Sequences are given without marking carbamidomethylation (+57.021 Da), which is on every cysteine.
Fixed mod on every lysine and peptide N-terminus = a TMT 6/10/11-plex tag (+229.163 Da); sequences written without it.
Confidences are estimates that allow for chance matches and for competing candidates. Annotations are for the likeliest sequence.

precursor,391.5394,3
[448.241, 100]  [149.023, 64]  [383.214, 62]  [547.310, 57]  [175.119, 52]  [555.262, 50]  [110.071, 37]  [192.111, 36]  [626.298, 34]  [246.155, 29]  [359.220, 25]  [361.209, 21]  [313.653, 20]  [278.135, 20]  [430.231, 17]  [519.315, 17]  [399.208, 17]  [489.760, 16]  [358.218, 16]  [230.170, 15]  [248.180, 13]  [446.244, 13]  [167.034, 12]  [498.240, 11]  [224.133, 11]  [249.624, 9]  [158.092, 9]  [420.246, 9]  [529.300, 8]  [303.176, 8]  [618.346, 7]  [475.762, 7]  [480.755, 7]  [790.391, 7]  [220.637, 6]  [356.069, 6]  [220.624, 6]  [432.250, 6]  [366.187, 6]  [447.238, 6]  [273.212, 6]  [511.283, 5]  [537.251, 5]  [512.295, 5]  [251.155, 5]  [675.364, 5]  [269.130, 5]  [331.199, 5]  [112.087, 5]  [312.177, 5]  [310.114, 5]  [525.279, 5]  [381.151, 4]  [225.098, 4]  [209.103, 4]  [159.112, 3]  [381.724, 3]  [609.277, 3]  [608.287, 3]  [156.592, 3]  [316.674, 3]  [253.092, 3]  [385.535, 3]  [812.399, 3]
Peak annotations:
ion	m/z
b2	448.241
y3	383.214
b3	547.310
y1	175.119
y5	555.262
H immonium	110.071
y3^2	192.111
y6	626.298
y2	246.155
b1	361.209
y6^2	313.653
y5^2	278.135
b2-H2O	430.231
a3	519.315
tag ion	230.170
y4	498.240
y4^2	249.624
y1-NH3	158.092
a2	420.246
b3-H2O	529.300
b4	618.346
b6	790.391
y3-NH3	366.187
y5-H2O	537.251
b5	675.364
y5-H2O^2	269.130
R-NH3 immonium	112.087
internal GDH	310.114
internal AGDH	381.151
internal DH-CO	225.098
internal HA	209.103
y6-NH3	609.277
y6-H2O	608.287
internal DH	253.092
precursor-H2O^3	385.535
y8	812.399
Suggested sequence: MSVAGDHAR (confidence 0.99)
PTMs: only the fixed ones; Error: -0.6 ppm; Intensity explained: 71%; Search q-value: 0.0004; Neutral mass: 1171.596 Da; Cleavage: one end was not made by the enzyme; Order not shown by the fragments: none

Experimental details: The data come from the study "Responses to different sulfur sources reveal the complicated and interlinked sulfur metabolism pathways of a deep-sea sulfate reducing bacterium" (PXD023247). The sample under study is from Oceanidesulfovibrio marinus. Peptides were generated by digestion with trypsin. The peptide ions were fragmented by HCD; the mass spectrometer was Q Exactive Plus.